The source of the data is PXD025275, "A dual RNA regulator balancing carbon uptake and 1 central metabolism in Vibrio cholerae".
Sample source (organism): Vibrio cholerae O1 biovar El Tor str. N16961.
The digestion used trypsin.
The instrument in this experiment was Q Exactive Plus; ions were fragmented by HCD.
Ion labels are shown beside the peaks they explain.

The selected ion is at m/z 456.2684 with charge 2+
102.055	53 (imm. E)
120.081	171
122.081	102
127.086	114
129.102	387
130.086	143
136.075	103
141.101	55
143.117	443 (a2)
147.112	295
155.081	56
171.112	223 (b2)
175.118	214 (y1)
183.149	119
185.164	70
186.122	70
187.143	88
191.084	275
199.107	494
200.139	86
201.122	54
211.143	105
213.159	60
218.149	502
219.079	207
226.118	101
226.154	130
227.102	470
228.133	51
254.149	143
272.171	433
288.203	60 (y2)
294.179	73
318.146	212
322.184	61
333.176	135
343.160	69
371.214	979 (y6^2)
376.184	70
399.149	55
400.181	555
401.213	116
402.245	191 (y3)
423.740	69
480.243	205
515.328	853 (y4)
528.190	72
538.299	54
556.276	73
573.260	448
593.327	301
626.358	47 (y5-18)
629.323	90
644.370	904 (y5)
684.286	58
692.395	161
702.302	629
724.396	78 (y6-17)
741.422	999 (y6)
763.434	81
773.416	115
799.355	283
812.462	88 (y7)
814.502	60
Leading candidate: VAPEINLR, probability 99%
Elemental formula: C40H70N12O12
Calculated mass: 910.5236 Da
Explained intensity: 36%
Species: Vibrio cholerae